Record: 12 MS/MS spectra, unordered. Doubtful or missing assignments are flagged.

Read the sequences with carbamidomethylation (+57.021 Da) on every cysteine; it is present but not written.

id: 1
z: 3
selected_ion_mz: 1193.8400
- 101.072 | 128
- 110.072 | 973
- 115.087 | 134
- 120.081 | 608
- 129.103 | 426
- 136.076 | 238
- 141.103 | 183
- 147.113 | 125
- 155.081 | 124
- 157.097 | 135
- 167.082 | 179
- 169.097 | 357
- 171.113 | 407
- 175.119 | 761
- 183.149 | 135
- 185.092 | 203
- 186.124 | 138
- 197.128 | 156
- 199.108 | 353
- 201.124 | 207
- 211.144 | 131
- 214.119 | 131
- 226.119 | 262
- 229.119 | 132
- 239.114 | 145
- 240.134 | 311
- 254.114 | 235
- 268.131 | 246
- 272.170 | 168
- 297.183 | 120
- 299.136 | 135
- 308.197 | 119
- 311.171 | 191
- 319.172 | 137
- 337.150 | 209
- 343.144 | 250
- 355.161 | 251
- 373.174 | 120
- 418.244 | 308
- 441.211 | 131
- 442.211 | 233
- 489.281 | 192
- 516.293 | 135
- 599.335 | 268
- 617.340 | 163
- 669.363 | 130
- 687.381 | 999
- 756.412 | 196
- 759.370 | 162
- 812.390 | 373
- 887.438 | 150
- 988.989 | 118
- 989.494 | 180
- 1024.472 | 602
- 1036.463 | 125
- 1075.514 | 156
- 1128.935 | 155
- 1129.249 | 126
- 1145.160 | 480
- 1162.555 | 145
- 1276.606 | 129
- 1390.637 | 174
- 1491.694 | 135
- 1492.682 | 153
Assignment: TPSSPSLNHDFFSDMSTHTNNSSTMS[Phospho]PTAGSVR via the M+2 peak (confidence 90%)
Modifications: phosphorylation on S26
Calculated monoisotopic mass: 3576.4923 Da
Explained intensity: 48%
Protein match: Golgi matrix protein (NCU10036, Q7S099)
Order not fixed by the main ion series: T1-P2, P5-D10, F11-S26, P27-T28, G30-V32
Marked peaks:
110.072  Imm-H
120.081  Imm-F
157.097  PS-CO internal
167.082  PS-H2O internal
171.113  a2
175.119  y1
185.092  PS internal
199.108  b2
201.124  SL internal
239.114  TH internal
268.131  b3-H2O
355.161  b4-H2O
373.174  b4
418.244  y4
489.281  y5
669.363  y7-H2O
687.381  y7
756.412  y8-H3PO4
887.438  y9-H3PO4
1036.463  b10
1075.514  y11-H3PO4
1162.555  y12-H3PO4
1276.606  y13-H3PO4
1390.637  y14-H3PO4
1491.694  y15-H3PO4

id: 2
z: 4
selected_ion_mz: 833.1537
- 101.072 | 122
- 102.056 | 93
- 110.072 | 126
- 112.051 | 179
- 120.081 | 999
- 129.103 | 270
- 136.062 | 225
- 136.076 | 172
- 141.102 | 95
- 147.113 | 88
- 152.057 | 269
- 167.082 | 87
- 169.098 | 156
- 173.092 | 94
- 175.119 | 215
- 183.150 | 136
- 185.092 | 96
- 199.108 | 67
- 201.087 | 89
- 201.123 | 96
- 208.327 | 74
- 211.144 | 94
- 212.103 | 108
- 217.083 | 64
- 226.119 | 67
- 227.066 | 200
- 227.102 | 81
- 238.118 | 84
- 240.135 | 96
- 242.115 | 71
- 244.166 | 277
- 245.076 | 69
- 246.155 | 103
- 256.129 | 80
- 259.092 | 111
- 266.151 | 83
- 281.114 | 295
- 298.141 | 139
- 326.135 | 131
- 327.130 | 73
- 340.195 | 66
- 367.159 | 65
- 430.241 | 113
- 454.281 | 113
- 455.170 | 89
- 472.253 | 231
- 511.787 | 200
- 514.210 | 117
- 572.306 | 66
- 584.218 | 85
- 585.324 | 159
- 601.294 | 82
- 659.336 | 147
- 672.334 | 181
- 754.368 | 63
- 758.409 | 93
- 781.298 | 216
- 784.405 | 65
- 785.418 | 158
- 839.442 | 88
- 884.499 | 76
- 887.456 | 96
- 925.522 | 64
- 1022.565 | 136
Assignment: DEPIEEGIDPNVTVASAVS[Phospho]PATTAVIAEPEAR via the M+1 peak (confidence 45%); else DEPIEEGIDPNVT[Phospho]VASAVSPATTAVIAEPEAR via the M+1 peak (confidence 15%); else DEPIEEGIDPNVTVAS[Phospho]AVSPATTAVIAEPEAR via the M+1 peak (confidence 15%); else DEPIEEGIDPNVTVASAVSPATT[Phospho]AVIAEPEAR via the M+1 peak (confidence 10%)
Too few site-determining ions to place the modification firmly.
Marked peaks for the first candidate:
102.056  Imm-E
175.119  y1
217.083  a2
227.066  b2-H2O
245.076  b2
246.155  y2
472.253  y4
601.294  y5
672.334  y6
785.418  y7

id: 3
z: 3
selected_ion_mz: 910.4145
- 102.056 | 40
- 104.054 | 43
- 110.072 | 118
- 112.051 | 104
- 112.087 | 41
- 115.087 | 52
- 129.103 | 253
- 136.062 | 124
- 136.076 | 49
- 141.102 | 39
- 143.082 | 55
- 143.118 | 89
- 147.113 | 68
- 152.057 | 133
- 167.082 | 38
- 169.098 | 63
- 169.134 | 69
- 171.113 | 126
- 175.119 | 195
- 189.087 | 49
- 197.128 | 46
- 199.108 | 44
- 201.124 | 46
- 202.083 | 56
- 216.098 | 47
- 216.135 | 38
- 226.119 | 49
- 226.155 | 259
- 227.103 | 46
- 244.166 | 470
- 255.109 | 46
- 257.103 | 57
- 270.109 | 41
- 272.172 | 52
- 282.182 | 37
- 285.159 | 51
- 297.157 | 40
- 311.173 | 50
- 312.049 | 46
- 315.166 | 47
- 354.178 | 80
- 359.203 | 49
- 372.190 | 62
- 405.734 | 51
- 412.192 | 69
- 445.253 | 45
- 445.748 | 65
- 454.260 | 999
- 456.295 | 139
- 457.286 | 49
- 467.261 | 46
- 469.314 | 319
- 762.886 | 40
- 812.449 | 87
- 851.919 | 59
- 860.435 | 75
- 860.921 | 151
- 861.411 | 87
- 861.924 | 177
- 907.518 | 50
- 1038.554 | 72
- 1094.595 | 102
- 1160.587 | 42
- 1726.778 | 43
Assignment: VANSIVSKEPADMS[Phospho]T[Phospho]PELDDPKPK via the M+1 peak (confidence 50%); else VANSIVS[Phospho]KEPADMST[Phospho]PELDDPKPK via the M+1 peak (confidence 20%); else VANSIVS[Phospho]KEPADMS[Phospho]TPELDDPKPK via the M+1 peak (confidence 10%)
Too few site-determining ions to place the modification firmly.
Protein match: Histone acetyltransferase type B subunit 2 (hat-2, Q7S7N3)
Marked peaks for the first candidate:
102.056  Imm-E
104.054  Imm-M
129.103  y1-H2O
143.118  a2
147.113  y1
171.113  b2
226.155  y2-H2O
244.166  y2
285.159  b3
297.157  NSI-H2O internal
315.166  NSI internal
354.178  b4-H2O
372.190  b4
467.261  b5-H2O
469.314  y4
812.449  y7
1038.554  y9

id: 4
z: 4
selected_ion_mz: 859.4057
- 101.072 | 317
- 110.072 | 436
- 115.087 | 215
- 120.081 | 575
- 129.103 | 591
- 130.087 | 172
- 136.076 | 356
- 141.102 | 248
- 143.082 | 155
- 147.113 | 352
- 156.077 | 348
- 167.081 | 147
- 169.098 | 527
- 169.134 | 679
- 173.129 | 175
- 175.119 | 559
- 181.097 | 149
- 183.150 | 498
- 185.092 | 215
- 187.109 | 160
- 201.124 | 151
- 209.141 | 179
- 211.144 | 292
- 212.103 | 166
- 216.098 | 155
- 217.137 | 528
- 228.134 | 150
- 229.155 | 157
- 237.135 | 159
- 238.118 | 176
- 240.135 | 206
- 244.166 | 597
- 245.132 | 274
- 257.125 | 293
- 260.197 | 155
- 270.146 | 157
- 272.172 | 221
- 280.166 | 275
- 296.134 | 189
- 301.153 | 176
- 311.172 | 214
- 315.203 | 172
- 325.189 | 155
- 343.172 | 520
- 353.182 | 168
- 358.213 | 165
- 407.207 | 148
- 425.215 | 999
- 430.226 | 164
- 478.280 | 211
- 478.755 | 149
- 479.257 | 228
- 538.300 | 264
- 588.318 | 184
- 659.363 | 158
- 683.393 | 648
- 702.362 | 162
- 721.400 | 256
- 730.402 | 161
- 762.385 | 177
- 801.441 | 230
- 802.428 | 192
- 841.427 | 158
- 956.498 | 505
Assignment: LMYSQTT[Phospho]PRPGGPDRTSTSSTTASAAAAAAMAPK via the M+2 peak (confidence 20%); else LMYS[Phospho]QTTPRPGGPDRTSTSSTTASAAAAAAMAPK via the M+2 peak (confidence 15%); else LMYSQT[Phospho]TPRPGGPDRTSTSSTTASAAAAAAMAPK via the M+2 peak (confidence 5%)
Too few site-determining ions to place the modification firmly.
Marked peaks for the first candidate:
101.072  Imm-Q
129.103  y1-H2O
130.087  y1-NH3
136.076  Imm-Y
147.113  y1
217.137  a2
244.166  y2
245.132  b2
315.203  y3
588.318  y6

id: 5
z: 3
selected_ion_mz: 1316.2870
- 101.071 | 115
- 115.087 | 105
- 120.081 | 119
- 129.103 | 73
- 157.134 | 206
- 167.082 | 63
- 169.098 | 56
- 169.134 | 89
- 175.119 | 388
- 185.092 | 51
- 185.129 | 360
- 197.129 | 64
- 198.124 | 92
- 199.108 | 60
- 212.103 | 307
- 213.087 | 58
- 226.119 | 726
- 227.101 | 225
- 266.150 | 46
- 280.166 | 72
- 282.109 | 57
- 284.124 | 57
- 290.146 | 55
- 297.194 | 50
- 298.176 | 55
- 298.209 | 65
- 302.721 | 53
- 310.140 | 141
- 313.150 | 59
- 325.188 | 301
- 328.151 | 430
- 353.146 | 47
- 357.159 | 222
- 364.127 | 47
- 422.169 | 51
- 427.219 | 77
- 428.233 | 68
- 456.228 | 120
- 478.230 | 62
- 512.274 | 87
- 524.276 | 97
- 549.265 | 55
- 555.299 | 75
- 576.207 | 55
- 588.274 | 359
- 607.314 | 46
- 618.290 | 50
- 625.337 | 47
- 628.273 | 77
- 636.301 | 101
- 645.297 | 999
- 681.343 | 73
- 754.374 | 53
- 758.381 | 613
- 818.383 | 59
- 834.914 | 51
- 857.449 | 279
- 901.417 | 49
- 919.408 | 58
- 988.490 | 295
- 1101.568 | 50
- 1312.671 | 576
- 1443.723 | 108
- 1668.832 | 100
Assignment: AIIPET[Phospho]PVTEFEDTPVSPDASPQMPNIMVLGPSNDR via the M+2 peak (confidence 65%); else AIIPETPVTEFEDTPVS[Phospho]PDASPQMPNIMVLGPSNDR via the M+2 peak (confidence 5%); else AIIPETPVTEFEDT[Phospho]PVSPDASPQMPNIMVLGPSNDR via the M+2 peak (confidence 5%); else AIIPETPVTEFEDTPVSPDAS[Phospho]PQMPNIMVLGPSNDR via the M+2 peak (confidence 5%)
Too few site-determining ions to place the modification firmly.
Protein match: DUF7624 domain-containing protein (NCU02606, V5IRH4)
Marked peaks for the first candidate:
101.071  Imm-Q
120.081  Imm-F
157.134  a2
167.082  SP-H2O internal
169.134  PV-CO internal
175.119  y1
185.092  SP internal
185.129  b2
197.129  PV internal
198.124  PQ-CO internal
199.108  TP internal
212.103  PN internal
213.087  PD internal
226.119  PQ internal
227.101  PE internal
280.166  PVT-H2O internal
284.124  PDA internal
290.146  y2
298.176  PVT internal
313.150  SPQ internal
325.188  PNI internal
357.159  PQM internal
427.219  PVTE internal
456.228  MPNI internal
555.299  PNIMV internal
588.274  y5
628.273  y6-NH3
645.297  y6
681.343  PQMPNI internal
758.381  y7
834.914  y15 2+
857.449  y8
988.490  y9
1101.568  y10
1312.671  y12
1443.723  y13
1668.832  y15

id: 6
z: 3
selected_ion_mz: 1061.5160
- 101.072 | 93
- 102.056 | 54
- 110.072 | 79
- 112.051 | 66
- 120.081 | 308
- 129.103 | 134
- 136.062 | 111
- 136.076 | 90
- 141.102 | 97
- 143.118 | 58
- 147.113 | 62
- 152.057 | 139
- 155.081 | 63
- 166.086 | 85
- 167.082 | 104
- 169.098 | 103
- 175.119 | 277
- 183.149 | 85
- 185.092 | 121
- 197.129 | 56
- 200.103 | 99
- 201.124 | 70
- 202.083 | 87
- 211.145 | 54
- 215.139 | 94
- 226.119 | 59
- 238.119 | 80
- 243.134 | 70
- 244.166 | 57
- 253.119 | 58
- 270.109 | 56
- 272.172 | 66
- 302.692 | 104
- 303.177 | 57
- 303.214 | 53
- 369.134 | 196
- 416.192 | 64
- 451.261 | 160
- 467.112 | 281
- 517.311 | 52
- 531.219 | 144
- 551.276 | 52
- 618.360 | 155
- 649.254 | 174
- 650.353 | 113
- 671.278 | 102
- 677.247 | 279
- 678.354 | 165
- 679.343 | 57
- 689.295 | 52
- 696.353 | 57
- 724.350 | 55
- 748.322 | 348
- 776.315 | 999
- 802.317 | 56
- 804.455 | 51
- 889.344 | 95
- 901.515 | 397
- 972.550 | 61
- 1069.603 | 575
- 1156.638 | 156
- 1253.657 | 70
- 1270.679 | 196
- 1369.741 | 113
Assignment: CRS[Phospho]PIVPGGGFDGTMSIVNSPAPSVTTLQR via the M+1 peak (confidence 70%); else CRSPIVPGGGFDGTMS[Phospho]IVNSPAPSVTTLQR via the M+1 peak (confidence 10%); else CRSPIVPGGGFDGT[Phospho]MSIVNSPAPSVTTLQR via the M+1 peak (confidence 10%)
Too few site-determining ions to place the modification firmly.
Protein match: Uncharacterized protein (NCU09003, Q7S2W7)
Marked peaks for the first candidate:
101.072  Imm-Q
120.081  Imm-F
141.102  PA-CO internal
155.081  PG internal
167.082  SP-H2O internal
169.098  PA internal
175.119  y1
183.149  PI-CO internal
185.092  SP internal
197.129  VP internal
201.124  SI internal
202.083  NS internal
211.145  PI internal
215.139  TL internal
303.177  y2
416.192  PGGGF internal
451.261  y8 2+
467.112  b3-NH3
517.311  y4
531.219  PGGGFD internal
618.360  y5
677.247  b5-NH3
776.315  b6-NH3
804.455  y7
901.515  y8
972.550  y9
1069.603  y10
1156.638  y11
1253.657  y12-NH3
1270.679  y12
1369.741  y13

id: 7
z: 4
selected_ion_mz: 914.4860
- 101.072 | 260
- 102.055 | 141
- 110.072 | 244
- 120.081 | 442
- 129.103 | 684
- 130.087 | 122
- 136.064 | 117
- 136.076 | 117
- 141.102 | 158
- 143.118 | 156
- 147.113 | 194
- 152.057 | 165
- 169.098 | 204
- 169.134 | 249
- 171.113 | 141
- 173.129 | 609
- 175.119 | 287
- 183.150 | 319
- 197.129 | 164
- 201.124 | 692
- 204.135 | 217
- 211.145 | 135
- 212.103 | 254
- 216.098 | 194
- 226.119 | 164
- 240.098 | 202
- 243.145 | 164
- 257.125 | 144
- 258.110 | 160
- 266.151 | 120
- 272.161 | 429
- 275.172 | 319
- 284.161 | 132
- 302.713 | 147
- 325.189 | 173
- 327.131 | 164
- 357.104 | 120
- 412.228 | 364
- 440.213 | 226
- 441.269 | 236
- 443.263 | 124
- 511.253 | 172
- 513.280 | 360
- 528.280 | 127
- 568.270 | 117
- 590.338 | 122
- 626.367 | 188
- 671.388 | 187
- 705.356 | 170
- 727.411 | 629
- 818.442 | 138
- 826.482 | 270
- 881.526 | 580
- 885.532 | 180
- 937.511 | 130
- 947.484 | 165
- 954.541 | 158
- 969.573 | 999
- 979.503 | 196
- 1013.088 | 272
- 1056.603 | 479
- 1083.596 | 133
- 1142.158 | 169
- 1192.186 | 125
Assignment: SLAANAGSISTSLTGISSPAPIRPTQPVPIGGIS[Phospho]LSR via the M+1 peak (confidence 55%); else SLAANAGSISTSLTGISSPAPIRPTQPVPIGGISLS[Phospho]R via the M+1 peak (confidence 30%)
Too few site-determining ions to place the modification firmly.
Protein match: Uncharacterized protein (NCU05491, Q7S6U8)
Marked peaks for the first candidate:
101.072  Imm-Q
173.129  a2
175.119  y1
201.124  b2
216.098  AGS internal
257.125  AAN internal
266.151  PAP internal
272.161  b3
325.189  b4-H2O
440.213  b5-NH3
441.269  y9-H3PO4 2+
511.253  b6-NH3
528.280  b6
568.270  b7-NH3
671.388  y7-H3PO4
881.526  y9-H3PO4
885.532  y17-H3PO4 2+
969.573  y19-H3PO4 2+
979.503  y9
1013.088  y20-H3PO4 2+
1056.603  y21-H3PO4 2+
1192.186  y24-H3PO4 2+

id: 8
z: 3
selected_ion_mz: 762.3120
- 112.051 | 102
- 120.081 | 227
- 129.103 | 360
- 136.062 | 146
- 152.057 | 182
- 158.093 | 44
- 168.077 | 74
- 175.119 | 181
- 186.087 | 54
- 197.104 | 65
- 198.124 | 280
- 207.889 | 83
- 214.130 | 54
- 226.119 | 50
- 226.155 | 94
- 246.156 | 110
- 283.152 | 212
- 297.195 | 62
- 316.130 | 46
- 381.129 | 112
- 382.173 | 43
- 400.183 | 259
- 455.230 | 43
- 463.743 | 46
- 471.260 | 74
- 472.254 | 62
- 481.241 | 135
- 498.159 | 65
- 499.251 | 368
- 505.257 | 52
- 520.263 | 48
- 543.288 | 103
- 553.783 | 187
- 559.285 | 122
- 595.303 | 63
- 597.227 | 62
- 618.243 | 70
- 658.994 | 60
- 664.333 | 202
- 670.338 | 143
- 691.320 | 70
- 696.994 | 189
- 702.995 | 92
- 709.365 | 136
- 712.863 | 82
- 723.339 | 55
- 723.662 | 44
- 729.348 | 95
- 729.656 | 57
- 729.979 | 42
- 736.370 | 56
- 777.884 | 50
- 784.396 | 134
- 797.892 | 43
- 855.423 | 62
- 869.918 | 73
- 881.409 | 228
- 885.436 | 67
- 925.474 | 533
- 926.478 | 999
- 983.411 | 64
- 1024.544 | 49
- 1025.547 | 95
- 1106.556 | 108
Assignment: GRS[Phospho]PGT[Phospho]GPQT[Phospho]PKGDGSFAATR (confidence 90%)
Modifications: phosphorylation on S3, phosphorylation on T6 and phosphorylation on T10
Calculated monoisotopic mass: 2283.9076 Da
Explained intensity: 23%
Protein match: Uncharacterized protein (NCU04059, Q7RZF8)
Order not fixed by the main ion series: G1-R2, P4-T10, G13-D14, G15-T20
Marked peaks:
120.081  Imm-F
158.093  y1-NH3
175.119  y1
197.104  b2-NH3
214.130  b2
283.152  b3-H3PO4
381.129  b3
505.257  y10 2+
553.783  y11 2+
595.303  y12-H3PO4 2+
618.243  b6-H3PO4
709.365  y7
729.656  precursor-H3PO4 3+
736.370  y15-H3PO4 2+
881.409  y9
1106.556  y11

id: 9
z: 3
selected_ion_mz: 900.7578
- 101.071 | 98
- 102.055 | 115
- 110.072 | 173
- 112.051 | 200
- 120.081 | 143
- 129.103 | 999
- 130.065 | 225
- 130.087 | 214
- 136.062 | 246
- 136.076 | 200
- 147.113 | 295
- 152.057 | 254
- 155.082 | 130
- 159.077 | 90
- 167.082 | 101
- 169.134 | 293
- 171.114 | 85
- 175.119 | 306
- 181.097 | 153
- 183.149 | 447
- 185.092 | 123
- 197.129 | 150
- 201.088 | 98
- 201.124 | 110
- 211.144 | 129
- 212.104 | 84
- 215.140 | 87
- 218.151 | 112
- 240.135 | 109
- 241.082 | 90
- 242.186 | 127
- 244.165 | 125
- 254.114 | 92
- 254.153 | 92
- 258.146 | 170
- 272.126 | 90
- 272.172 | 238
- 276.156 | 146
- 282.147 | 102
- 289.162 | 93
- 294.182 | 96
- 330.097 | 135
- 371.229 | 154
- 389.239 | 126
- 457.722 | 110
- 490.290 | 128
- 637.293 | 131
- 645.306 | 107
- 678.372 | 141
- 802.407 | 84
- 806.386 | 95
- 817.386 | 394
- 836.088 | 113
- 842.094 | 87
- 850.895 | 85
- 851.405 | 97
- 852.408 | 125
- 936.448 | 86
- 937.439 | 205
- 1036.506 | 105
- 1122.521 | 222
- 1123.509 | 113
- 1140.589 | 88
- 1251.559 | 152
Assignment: LKELGTNATET[Phospho]PIEGEEESTTLEK via the M+1 peak (confidence 70%); else LKELGTNAT[Phospho]ETPIEGEEESTTLEK via the M+1 peak (confidence 10%); else LKELGT[Phospho]NATETPIEGEEESTTLEK via the M+1 peak (confidence 10%)
Too few site-determining ions to place the modification firmly.
Protein match: dynamin GTPase (NCU09808, Q7SDJ3)
Marked peaks for the first candidate:
102.055  Imm-E
129.103  y1-H2O
130.087  y1-NH3
147.113  y1
242.186  b2
258.146  y2-H2O
276.156  y2
371.229  b3
389.239  y3
490.290  y4
678.372  y6
936.448  y8
1122.521  y10
1140.589  b11-H3PO4
1251.559  y11

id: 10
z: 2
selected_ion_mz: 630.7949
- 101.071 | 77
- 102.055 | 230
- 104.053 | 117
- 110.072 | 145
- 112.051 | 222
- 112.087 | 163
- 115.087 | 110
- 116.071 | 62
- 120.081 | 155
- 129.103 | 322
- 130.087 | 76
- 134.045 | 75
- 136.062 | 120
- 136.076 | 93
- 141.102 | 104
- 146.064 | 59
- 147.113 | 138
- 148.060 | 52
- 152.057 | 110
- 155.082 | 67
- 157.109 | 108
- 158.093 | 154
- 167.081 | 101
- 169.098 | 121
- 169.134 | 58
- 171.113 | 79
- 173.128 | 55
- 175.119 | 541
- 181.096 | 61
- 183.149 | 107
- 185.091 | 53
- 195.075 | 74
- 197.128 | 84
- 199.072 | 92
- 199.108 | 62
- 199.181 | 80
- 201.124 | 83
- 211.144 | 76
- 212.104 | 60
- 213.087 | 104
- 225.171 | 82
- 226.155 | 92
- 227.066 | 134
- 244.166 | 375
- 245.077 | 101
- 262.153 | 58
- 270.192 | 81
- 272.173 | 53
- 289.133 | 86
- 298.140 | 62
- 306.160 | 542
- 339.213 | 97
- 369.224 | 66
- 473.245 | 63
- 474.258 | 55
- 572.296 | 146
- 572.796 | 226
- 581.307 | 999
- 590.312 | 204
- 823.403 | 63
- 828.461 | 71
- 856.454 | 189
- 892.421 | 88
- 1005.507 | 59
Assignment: RLS[Phospho]TSSIEMR via the M+1 peak (confidence 80%); else RLSTSS[Phospho]IEMR via the M+1 peak (confidence 5%); else RLSTS[Phospho]SIEMR via the M+1 peak (confidence 5%)
Too few site-determining ions to place the modification firmly.
Protein match: Sucrose transporter (NCU09321, Q7SDF0)
Marked peaks for the first candidate:
102.055  Imm-E
104.053  Imm-M
112.087  Imm-R-NH3
157.109  y1-H2O
158.093  y1-NH3
175.119  y1
270.192  b2
289.133  y2-NH3
306.160  y2
339.213  b3-H3PO4
581.307  precursor-H3PO4 2+
823.403  y7
856.454  b8-H3PO4
892.421  y8-H3PO4
1005.507  y9-H3PO4

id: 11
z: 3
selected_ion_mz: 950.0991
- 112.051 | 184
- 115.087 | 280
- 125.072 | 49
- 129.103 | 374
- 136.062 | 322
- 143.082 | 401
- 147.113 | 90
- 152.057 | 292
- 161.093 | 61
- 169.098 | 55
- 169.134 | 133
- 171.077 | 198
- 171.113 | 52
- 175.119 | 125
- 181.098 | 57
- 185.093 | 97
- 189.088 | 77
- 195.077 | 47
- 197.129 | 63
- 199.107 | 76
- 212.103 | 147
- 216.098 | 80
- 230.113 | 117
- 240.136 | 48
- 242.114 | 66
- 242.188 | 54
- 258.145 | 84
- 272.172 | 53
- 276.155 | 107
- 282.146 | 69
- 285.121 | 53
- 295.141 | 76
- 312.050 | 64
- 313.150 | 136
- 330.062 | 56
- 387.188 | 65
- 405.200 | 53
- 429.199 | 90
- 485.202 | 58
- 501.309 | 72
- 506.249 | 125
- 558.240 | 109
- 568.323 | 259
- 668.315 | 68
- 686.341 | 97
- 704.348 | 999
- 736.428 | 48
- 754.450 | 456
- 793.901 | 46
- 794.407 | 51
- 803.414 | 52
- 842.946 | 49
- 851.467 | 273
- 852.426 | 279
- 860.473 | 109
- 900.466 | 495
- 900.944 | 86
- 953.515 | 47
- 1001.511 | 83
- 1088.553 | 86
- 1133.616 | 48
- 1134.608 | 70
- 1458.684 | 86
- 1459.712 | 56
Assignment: AASTNGSDSSATLKAST[Phospho]ESTPVPTTEEK via the M+1 peak (confidence 45%); else AASTNGSDSSATLKAS[Phospho]TESTPVPTTEEK via the M+1 peak (confidence 40%)
Too few site-determining ions to place the modification firmly.
Protein match: Srp40 C-terminal domain-containing protein (NCU04047, Q7RZG9)
Marked peaks for the first candidate:
115.087  a2
125.072  b2-H2O
129.103  y1-H2O
143.082  b2
147.113  y1
161.093  ST-CO internal
169.134  PV-CO internal
171.077  ST-H2O internal
171.113  TP-CO internal
181.098  TP-H2O internal
189.088  ST internal
197.129  PV internal
199.107  TP internal
212.103  b3-H2O
216.098  TN internal
230.113  b3
242.188  LK internal
258.145  y2-H2O
276.155  y2
295.141  y5-H2O 2+
313.150  b4-H2O
387.188  y3-H2O
405.200  y3
429.199  PTTE internal
485.202  b6-NH3
506.249  y4
558.240  PTTEE internal
686.341  y6-H2O
704.348  y6
793.901  y15-H3PO4 2+
794.407  y15-H3PO4 2+ 13C
803.414  y7
900.466  y8
1001.511  y9
1088.553  y10
1458.684  y14-H3PO4

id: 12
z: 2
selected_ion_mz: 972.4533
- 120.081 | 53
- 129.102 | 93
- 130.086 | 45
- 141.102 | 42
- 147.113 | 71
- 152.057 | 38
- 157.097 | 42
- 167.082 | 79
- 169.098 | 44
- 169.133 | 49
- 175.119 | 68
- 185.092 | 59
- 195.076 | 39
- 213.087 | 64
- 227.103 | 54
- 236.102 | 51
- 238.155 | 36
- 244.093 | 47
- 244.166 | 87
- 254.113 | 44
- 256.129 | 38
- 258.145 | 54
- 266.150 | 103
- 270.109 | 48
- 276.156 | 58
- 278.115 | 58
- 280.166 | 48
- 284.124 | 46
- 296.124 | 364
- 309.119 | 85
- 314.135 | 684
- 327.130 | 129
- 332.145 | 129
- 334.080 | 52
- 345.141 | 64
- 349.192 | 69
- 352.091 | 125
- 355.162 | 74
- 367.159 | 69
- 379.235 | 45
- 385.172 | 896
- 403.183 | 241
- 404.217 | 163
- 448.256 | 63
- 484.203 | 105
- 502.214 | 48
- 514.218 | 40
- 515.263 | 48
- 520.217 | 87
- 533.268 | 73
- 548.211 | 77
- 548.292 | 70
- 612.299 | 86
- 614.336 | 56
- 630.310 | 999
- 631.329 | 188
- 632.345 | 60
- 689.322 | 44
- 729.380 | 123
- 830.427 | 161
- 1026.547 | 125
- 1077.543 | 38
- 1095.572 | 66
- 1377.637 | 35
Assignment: EGTARPVS[Phospho]ATGSIGYSPGR via the M+1 peak (confidence 15%); else EGTARPVSATGSIGYS[Phospho]PGR via the M+1 peak (confidence 15%); else EGTARPVSATGS[Phospho]IGYSPGR via the M+1 peak (confidence 10%); else EGTARPVSAT[Phospho]GSIGYSPGR via the M+1 peak (confidence 5%)
Too few site-determining ions to place the modification firmly.
Marked peaks for the first candidate:
175.119  y1
270.109  b3-H2O
515.263  b5
533.268  y11 2+
612.299  b6

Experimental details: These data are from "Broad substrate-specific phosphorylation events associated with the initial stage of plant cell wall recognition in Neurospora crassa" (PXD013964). Taxonomy: Neurospora crassa. Digestion: trypsin. Run on Q Exactive.